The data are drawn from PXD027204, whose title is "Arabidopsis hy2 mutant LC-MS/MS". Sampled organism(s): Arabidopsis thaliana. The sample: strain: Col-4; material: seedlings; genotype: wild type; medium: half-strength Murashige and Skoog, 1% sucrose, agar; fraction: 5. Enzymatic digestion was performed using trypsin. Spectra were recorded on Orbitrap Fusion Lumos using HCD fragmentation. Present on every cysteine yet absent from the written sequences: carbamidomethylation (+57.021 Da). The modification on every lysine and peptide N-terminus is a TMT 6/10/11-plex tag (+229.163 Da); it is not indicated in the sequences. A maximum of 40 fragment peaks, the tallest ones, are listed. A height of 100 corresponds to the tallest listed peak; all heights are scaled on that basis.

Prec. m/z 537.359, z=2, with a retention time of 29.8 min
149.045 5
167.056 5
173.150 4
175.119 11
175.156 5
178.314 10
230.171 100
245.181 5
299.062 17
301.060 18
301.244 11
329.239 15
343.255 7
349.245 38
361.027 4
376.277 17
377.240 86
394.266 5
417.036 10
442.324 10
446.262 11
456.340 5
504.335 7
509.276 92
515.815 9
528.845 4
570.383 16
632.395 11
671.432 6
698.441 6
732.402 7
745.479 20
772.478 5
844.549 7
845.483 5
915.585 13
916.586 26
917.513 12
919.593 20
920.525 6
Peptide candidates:
1. VLAGAGK | 80%
Observed mass: 1072.703 Da
Assigned peaks: whole tag = 230.171 | a(1) = 301.244 | b(1) = 329.239 | y(1) = 376.277 | b(2) = 442.324 | y(3) = 504.335 | precursor-NH3++ = 528.845 | b(4) = 570.383 | y(5) = 632.395 | b(6) = 698.441 | y(6) = 745.479